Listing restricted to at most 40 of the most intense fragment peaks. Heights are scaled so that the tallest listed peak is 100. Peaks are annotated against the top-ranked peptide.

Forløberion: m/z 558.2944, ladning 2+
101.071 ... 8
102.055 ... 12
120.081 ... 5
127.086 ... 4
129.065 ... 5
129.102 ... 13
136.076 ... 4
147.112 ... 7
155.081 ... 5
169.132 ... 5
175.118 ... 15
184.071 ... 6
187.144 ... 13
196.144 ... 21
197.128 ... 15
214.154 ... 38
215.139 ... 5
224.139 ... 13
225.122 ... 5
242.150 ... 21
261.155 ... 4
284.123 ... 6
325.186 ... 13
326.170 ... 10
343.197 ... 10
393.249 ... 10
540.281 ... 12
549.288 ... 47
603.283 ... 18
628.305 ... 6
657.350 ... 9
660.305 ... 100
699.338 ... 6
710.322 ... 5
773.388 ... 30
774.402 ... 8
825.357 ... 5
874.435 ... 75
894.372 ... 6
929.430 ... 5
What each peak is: 175.118 (y_1+), 603.283 (y_6+), 660.305 (y_7+), 773.388 (y_8+), 874.435 (y_9+), 242.150 (b_2+), 343.197 (b_3+), 224.139 (b_2-H2O+), 225.122 (b_2-NH3+), 325.186 (b_3-H2O+), 326.170 (b_3-NH3+), 101.071 (a_1+), 214.154 (a_2+), 549.288 (parent-H2O++), 187.144 (LT-CO internal), 197.128 (LT-H2O internal), 215.139 (LT internal), 102.055 (immonium E)
Best candidate: QLTIGGGQGER
Confidence in the match: 99%
Not ruled out: -
Molecular formula: C45H78N16O17 | Calculated mass: 1114.5731 Da | Intensity explained: 74% | Protein: non-specific serine/threonine protein kinase (AXG93_4170s1090, A0A176VL24) | Species: Marchantia polymorpha | Residues whose order the peaks leave open: Q1-L2, G6-E10

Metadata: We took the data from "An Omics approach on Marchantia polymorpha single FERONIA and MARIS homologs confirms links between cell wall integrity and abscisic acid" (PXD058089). In terms of species, the sample is from Marchantia polymorpha. Experimental condition: run type: fraction series; material: thallus with rhizoids; pooled conditions: Tak-1, Tak-2, Mpfer-1, Mpmri-1; extract: strong cation exchange fractionation; fraction: SCX fraction 6. enzyme=trypsin. The spectra come from Q Exactive Plus, and fragmentation was by HCD.